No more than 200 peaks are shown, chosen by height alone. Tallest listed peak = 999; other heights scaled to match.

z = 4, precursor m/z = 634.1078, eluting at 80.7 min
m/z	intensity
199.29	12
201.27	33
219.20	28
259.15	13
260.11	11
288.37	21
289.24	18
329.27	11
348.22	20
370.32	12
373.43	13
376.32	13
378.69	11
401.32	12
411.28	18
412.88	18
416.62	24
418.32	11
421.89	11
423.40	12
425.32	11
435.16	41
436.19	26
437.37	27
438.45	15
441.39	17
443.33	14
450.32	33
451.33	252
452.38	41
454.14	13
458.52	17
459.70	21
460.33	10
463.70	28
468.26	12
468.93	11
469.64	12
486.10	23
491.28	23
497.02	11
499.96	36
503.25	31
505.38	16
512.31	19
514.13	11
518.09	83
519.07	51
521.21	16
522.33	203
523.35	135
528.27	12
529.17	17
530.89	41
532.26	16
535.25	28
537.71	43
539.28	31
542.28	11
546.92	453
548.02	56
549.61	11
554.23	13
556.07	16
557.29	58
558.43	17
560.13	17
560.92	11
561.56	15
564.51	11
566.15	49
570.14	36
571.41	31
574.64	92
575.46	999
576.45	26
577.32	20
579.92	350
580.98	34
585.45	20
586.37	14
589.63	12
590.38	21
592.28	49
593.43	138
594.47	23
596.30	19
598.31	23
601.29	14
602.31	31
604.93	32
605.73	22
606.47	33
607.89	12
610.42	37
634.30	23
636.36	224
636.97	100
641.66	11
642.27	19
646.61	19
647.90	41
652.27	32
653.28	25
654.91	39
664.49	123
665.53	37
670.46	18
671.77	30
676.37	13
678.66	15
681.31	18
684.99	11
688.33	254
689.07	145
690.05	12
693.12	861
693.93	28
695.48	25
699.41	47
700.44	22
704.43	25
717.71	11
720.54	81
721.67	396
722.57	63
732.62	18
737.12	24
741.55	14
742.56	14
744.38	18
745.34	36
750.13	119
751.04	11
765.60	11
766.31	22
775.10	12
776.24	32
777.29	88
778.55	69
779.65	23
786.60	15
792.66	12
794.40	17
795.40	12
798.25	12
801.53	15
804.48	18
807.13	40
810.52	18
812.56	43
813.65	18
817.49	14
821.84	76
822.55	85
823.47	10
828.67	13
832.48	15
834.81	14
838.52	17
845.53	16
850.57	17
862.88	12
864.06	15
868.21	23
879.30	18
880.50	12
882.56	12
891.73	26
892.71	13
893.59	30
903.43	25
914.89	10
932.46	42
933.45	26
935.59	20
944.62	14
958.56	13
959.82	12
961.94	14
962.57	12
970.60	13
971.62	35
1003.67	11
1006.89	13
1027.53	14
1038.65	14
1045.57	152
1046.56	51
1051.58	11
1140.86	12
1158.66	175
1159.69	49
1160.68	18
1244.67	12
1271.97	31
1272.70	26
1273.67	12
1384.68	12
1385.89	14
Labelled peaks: 451.33 = y1 +K[iTRAQ8plex], 522.33 = y2 +A, 593.43 = y3 +A, 664.49 = y4 +A, 891.73 = y7 +GGL, 546.92 = y10^2 +GGS, 688.33 = y13^2 +IIG, 932.46 = b5, 1045.57 = b6 +L, 1158.66 = b7 +I, 579.92 = b7^2, 636.36 = b8^2 +I, 693.12 = b9^2 +I, 721.67 = b10^2 +G, 750.13 = b11^2 +G, 778.55 = b12^2 +G, 575.46 = y11^2 or y3-H2O, 452.38 = y1 isotope, 594.47 = y3 isotope, 665.53 = y4 isotope, 892.71 = y7 isotope, 933.45 = b5 isotope, 1046.56 = b6 isotope, 1159.69 = b7 isotope
Candidate peptides:
- [iTRAQ8plex]-SYDFDLIIIGGGSGGLAAAK[iTRAQ8plex], probability 0.99
Molecular formula: C101[13C]14H185N27[15N]2O34; Intensity explained: 54%; Source protein: Thioredoxin reductase 1, cytoplasmic (Txnrd1, O89049); Location: 10-29; Measured neutral mass: 2532.402 Da; Order not shown by the fragments: S1-D5, G14-L16

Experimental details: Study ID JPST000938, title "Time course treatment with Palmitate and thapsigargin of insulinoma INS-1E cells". The sample is from Rattus rattus. Sample conditions: material: INS-1E insulinoma cells; strain: INS-1E. The peptides come from proteins digested with trypsin. Spectra were acquired by CID fragmentation; the instrument was LTQ Orbitrap Velos. Low-resolution MS/MS; allow 0.5 m/z on fragment masses.